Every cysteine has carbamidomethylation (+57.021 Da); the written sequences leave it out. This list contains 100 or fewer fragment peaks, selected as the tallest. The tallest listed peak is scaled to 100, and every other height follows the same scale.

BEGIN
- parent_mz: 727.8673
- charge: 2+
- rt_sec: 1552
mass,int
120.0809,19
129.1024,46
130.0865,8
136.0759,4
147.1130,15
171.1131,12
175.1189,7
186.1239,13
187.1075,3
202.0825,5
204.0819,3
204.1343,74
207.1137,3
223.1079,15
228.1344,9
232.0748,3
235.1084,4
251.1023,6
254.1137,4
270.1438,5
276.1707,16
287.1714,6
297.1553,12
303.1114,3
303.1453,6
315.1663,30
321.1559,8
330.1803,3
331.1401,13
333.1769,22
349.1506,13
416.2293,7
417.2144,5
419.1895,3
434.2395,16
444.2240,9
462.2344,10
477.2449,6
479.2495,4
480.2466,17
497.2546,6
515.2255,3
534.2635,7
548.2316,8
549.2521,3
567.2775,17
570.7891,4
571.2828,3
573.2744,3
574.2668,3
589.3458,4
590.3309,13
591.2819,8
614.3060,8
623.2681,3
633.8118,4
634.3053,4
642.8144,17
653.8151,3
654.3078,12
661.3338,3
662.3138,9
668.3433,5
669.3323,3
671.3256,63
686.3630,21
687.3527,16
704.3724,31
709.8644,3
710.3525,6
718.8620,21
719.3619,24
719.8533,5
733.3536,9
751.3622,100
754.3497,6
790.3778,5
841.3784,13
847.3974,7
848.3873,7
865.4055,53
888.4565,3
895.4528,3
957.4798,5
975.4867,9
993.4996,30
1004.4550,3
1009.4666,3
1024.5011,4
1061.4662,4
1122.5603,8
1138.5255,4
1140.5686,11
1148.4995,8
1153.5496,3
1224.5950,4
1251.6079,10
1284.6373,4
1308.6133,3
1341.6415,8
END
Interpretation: IGGSFKNPSSFEGK (0.99)
Elemental formula: C65H99N17O21
Precursor error: -0.1 ppm
Explained intensity: 80%
Bond coverage: 13 of 13
Measured neutral mass: 1453.720 Da
Fragment assignments: 120.0809 immonium F, 129.1024 y1-H2O, 130.0865 y1-NH3, 147.1130 y1, 171.1131 b2, 186.1239 y2-H2O, 187.1075 y2-NH3, 202.0825 int. GGS, 204.1343 y2, 207.1137 int. SF-CO, 228.1344 b3, 235.1084 int. SF, 276.1707 int. FK, 287.1714 a4, 297.1553 b4-H2O, 315.1663 b4, 333.1769 y3, 349.1506 int. GGSF, 419.1895 int. PSSF, 434.2395 a5, 444.2240 b5-H2O, 462.2344 b5, 477.2449 int. SFKN, 480.2466 y4, 497.2546 y9^2+, 548.2316 int. PSSFE, 567.2775 y5, 570.7891 y10^2+, 590.3309 b6, 614.3060 y11^2+, 633.8118 y12-H2O^2+, 634.3053 y12-NH3^2+, 642.8144 y12^2+, 654.3078 y6, 662.3138 y13-H2O^2+, 671.3256 y13^2+, 686.3630 b7-H2O, 687.3527 b7-NH3, 704.3724 b7, 718.8620 p-H2O^2+, 719.3619 p-H2O^2+ 13C, 733.3536 y7-H2O, 751.3622 y7, 847.3974 y8-H2O, 865.4055 y8, 888.4565 b9, 957.4798 b10-H2O, 975.4867 b10, 993.4996 y9, 1122.5603 b11, 1140.5686 y10, 1251.6079 b12, 1308.6133 b13, 1341.6415 y13

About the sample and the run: Sample conditions: run type: standard. The technique used to fragment the peptides was HCD. Origin: chemical peptide synthesis.